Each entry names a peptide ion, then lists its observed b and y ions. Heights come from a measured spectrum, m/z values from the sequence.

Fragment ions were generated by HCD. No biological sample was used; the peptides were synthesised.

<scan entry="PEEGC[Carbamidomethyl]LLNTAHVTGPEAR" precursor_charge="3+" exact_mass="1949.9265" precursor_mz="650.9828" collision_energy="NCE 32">
<mass_to_charge>630.3206 227.1026 862.9229 729.3890 798.4016 246.1561 866.4479 927.4442 529.2729 633.3335 611.7797 175.1190 356.1452 433.7276 689.8755 576.7914 661.3139 937.4850 1152.5756 769.8908 686.2814 472.2514 469.2462 1038.5327 1265.6597 1085.4932 913.4084 519.7700 413.1667 853.3961 711.8377 573.1973</mass_to_charge>
<intensity>100 87 58 52 48 39 38 35 34 33 30 27 27 27 25 20 12 12 11 11 10 10 9 9 9 8 8 7 7 7 6 6</intensity>
<ion>"y6" "b2" "y16²⁺" "y7" "y15²⁺" "y2" "y8" "y17²⁺" "y5" "y12²⁺" "b11²⁺" "y1" "b3" "y8²⁺" "y13²⁺" "y11²⁺" "b12²⁺" "y9" "y11" "y14²⁺" "b6" "y4" "y9²⁺" "y10" "y12" "b10" "b8" "y10²⁺" "b4" "b16²⁺" "b13²⁺" "b5"</ion>
</scan>

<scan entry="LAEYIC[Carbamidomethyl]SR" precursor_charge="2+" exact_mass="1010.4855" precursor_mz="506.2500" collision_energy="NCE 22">
<mass_to_charge>827.3716 185.1284 698.3290 535.2657 422.1816 898.4088 314.1711 414.1895 477.2344 262.1510 449.7080 268.1365 590.3184 175.1190 349.6682</mass_to_charge>
<intensity>100 71 61 43 42 34 30 13 13 8 6 6 4 3 2</intensity>
<ion>"y6" "b2" "y5" "y4" "y3" "y7" "b3" "y6²⁺" "b4" "y2" "y7²⁺" "y4²⁺" "b5" "y1" "y5²⁺"</ion>
</scan>

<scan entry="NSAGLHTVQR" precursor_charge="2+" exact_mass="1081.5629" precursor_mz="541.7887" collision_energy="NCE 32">
<mass_to_charge>640.3525 810.4581 503.2936 881.4952 441.2512 484.7672 320.6799 202.0822 330.1408 405.7327 175.1190 273.1194 402.2459 753.4366 303.1775 580.2838 377.2219 968.5272 908.4584 443.2249 780.3999</mass_to_charge>
<intensity>100 82 57 44 44 40 36 36 24 23 17 16 16 16 10 9 6 6 3 3 2</intensity>
<ion>"y5" "y7" "y4" "y8" "y8²⁺" "y9²⁺" "y5²⁺" "b2" "b4" "y7²⁺" "y1" "b3" "y3" "y6" "y2" "b6" "y6²⁺" "y9" "b9" "b5" "b8"</ion>
</scan>

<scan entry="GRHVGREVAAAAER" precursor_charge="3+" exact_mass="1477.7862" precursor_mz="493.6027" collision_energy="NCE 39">
<mass_to_charge>588.3100 588.3232 175.1190 517.2729 517.2861 633.3391 564.8096 552.8047 515.2755 446.2358 652.8445 687.3784 332.1935 214.1299 396.7148 816.4210 375.1987 351.1888 481.7676 450.2572 507.2786 486.7647 304.1616 254.1430 962.5279 225.6322 891.4908 259.1401 223.6215</mass_to_charge>
<intensity>100 100 81 72 72 72 49 43 40 37 28 23 21 20 17 16 15 13 13 12 7 5 4 2 2 2 2 1 1</intensity>
<ion>"y6" "b12²⁺" "y1" "y5" "b10²⁺" "y12²⁺" "y11²⁺" "b11²⁺" "y10²⁺" "y4" "b13²⁺" "y7" "b6²⁺" "b2" "b7²⁺" "y8" "y3" "b3" "b9²⁺" "b4" "b5" "y9²⁺" "y2" "b5²⁺" "b9" "b4²⁺" "b8" "y5²⁺" "y4²⁺"</ion>
</scan>

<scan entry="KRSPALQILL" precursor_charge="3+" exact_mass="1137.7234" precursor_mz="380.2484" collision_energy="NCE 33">
<mass_to_charge>781.4679 132.1019 391.2376 653.4093 327.2083 540.3253 894.5519 245.1860 270.6663 447.7796 767.5026</mass_to_charge>
<intensity>100 98 63 53 34 22 17 11 11 10 7</intensity>
<ion>"b7" "y1" "b7²⁺" "b6" "b6²⁺" "b5" "b8" "y2" "b5²⁺" "b8²⁺" "y7"</ion>
</scan>

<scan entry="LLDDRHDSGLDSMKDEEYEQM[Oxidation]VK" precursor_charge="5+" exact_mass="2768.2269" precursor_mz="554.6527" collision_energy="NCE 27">
<mass_to_charge>652.9583 521.2752 650.3178 609.9441 619.2940 662.8101 505.2385 561.7805 393.2166 728.3303 566.9299 707.3127 978.9338 147.1128 407.1942 813.3811 227.1754 246.1812 433.2118 413.1984 528.5876 476.7278 792.3777 849.8912 914.4125 865.4163 723.3180 375.6983 261.1412 325.6625 1060.4655 342.2024</mass_to_charge>
<intensity>100 87 68 46 46 43 34 27 25 25 23 22 22 17 16 14 12 12 9 8 8 8 7 6 5 4 4 4 3 3 3 3</intensity>
<ion>"b17³⁺" "y4" "y5" "b16³⁺" "b11²⁺" "b12²⁺" "b9²⁺" "b10²⁺" "y3" "b13²⁺" "b15³⁺" "b18³⁺" "b17²⁺" "y1" "y6²⁺" "y6" "b2" "y2" "b7²⁺" "b11³⁺" "b14³⁺" "b8²⁺" "b14²⁺" "b15²⁺" "b16²⁺" "b7" "y11²⁺" "b6²⁺" "y4²⁺" "y5²⁺" "b18²⁺" "b3"</ion>
</scan>

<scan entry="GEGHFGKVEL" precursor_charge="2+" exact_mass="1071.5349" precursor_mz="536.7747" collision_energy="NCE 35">
<mass_to_charge>381.1517 528.2201 713.3365 812.4050 132.1019 585.2416 415.2320 471.2274 187.0713 692.3978 545.3293 443.7427 406.7061 941.4476 357.1719 261.1445 488.3079 244.0928 886.4781 508.2640 360.2129</mass_to_charge>
<intensity>100 93 89 68 65 58 58 54 53 53 48 42 39 23 17 13 12 12 11 7 5</intensity>
<ion>"b4" "b5" "b7" "b8" "y1" "b6" "y7²⁺" "b9²⁺" "b2" "y6" "y5" "y8²⁺" "b8²⁺" "b9" "b7²⁺" "y2" "y4" "b3" "y8" "y9²⁺" "y3"</ion>
</scan>

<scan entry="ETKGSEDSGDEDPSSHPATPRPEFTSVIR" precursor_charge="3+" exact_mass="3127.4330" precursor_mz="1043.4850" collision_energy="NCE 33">
<mass_to_charge>939.9947 735.9068 1385.6312 1191.5697 1062.0294 175.1190 1249.0831 1148.0536 1250.4655 804.4363 997.5081 601.3380 747.3156 1313.6044 847.9523 651.8619 1357.1205 948.5149 891.4683 416.2140 1119.5430 632.2886 722.4196 687.3804 503.2460 231.0975 359.1925 288.2030</mass_to_charge>
<intensity>100 28 12 11 10 7 7 6 6 6 5 4 4 4 3 3 3 2 2 2 2 2 1 1 1 1 1 1</intensity>
<ion>"y17²⁺" "y13²⁺" "y26²⁺" "y22²⁺" "y19²⁺" "y1" "y23²⁺" "y21²⁺" "b12" "y14²⁺" "y18²⁺" "y10²⁺" "b7" "y24²⁺" "y15²⁺" "y11²⁺" "y25²⁺" "y8" "y16²⁺" "b4" "y20²⁺" "b6" "y6" "y12²⁺" "b5" "b2" "b3" "y2"</ion>
</scan>

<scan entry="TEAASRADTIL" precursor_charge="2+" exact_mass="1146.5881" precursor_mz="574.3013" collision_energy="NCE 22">
<mass_to_charge>903.4166 917.5051 231.0975 452.2120 508.7540 1016.5007 132.1019 846.4680 302.1347 245.1860 775.4308 802.3690 373.1718 616.3049 687.3420 688.3988 346.2336 459.2562 401.6881 523.7775 532.2977 461.2606 460.2038 1046.5476</mass_to_charge>
<intensity>100 83 73 63 59 39 25 23 22 21 17 14 8 5 4 4 4 3 2 2 2 1 1 1</intensity>
<ion>"b9" "y9" "b2" "b9²⁺" "b10²⁺" "b10" "y1" "y8" "b3" "y2" "y7" "b8" "b4" "b6" "b7" "y6" "y3" "y9²⁺" "b8²⁺" "y10²⁺" "y5" "y4" "b5" "y10"</ion>
</scan>

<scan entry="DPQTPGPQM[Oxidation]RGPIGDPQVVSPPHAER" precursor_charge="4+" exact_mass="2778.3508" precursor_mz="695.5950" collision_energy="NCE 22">
<mass_to_charge>696.3405 696.3532 780.0622 442.1932 706.3631 793.3951 813.7448 894.9203 353.6852 782.3646 608.8253 609.3104 892.4636 341.1456 446.7354 944.4545 397.2012 175.1190 213.0870 856.4310 496.2696 604.6552 591.2720</mass_to_charge>
<intensity>100 100 16 8 4 4 3 3 3 2 2 2 2 1 1 1 1 1 1 1 1 1 1</intensity>
<ion>"b13²⁺" "y19³⁺" "y22³⁺" "b4" "y6" "y7" "y23³⁺" "b17²⁺" "y6²⁺" "b15²⁺" "y11²⁺" "y5" "y8" "b3" "y8²⁺" "b18²⁺" "y7²⁺" "y1" "b2" "y24³⁺" "y9²⁺" "y17³⁺" "b11²⁺"</ion>
</scan>

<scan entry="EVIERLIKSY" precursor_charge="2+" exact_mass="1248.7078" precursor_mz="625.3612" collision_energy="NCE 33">
<mass_to_charge>182.0812 853.5142 1021.6041 981.6091 269.1132 534.8242 397.2082 229.1183 740.4301 908.5200 627.3461 779.4774 511.3057 1120.6725 342.2024</mass_to_charge>
<intensity>100 62 57 55 46 37 28 24 22 21 12 11 5 5 4</intensity>
<ion>"y1" "b7" "y8" "b8" "y2" "b9²⁺" "y3" "b2" "b6" "y7" "b5" "y6" "y8²⁺" "y9" "b3"</ion>
</scan>

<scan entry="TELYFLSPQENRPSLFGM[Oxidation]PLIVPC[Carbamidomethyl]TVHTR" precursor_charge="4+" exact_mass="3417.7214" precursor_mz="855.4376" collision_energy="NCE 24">
<mass_to_charge>855.7737 870.4250 231.0975 344.1816 969.4935 435.7162 1082.5775 971.5018 884.7844 507.2449 646.8608 1292.7144 654.3134 854.4294 1064.0144 788.3937 767.3974 1170.6012 1283.1569 485.2504 175.1190 1025.8563 922.4791 922.4815 971.0079 780.7366 878.9655 990.4967 413.2256</mass_to_charge>
<intensity>100 63 38 28 26 22 22 13 11 10 10 9 9 7 7 7 7 7 5 5 4 4 3 3 3 3 3 3 3</intensity>
<ion>"y22³⁺" "y7" "b2" "b3" "y8" "y7²⁺" "y9" "y25³⁺" "y23³⁺" "b4" "y11²⁺" "y11" "b5" "b7" "b18²⁺" "b13²⁺" "b6" "y20²⁺" "y22²⁺" "y8²⁺" "y1" "y26³⁺" "y24³⁺" "y16²⁺" "y17²⁺" "y20³⁺" "y15²⁺" "b17²⁺" "y3"</ion>
</scan>

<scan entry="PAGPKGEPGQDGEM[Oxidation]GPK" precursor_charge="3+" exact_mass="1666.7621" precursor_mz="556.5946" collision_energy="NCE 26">
<mass_to_charge>749.3134 460.2352 516.2267 301.1870 785.8619 634.2865 637.3304 517.7487 396.2060 791.4046 169.0972 439.1896 367.6952 375.1603 226.1186 877.3720 319.1689 721.8326 934.3935 448.2224 610.7808 546.2595 919.4632 577.2650 147.1128 1031.4463 712.8091 317.6469 244.1656</mass_to_charge>
<intensity>100 90 67 57 52 46 45 42 35 28 26 15 14 14 13 11 11 11 11 11 8 8 7 7 7 6 5 4 3</intensity>
<ion>"y7" "b10²⁺" "y10²⁺" "y3" "y16²⁺" "y6" "b7" "b11²⁺" "b9²⁺" "b9" "b2" "y8²⁺" "b8²⁺" "y7²⁺" "b3" "y8" "b7²⁺" "y14²⁺" "y9" "y4" "b13²⁺" "b12²⁺" "b10" "y5" "y1" "y10" "b15²⁺" "y6²⁺" "y2"</ion>
</scan>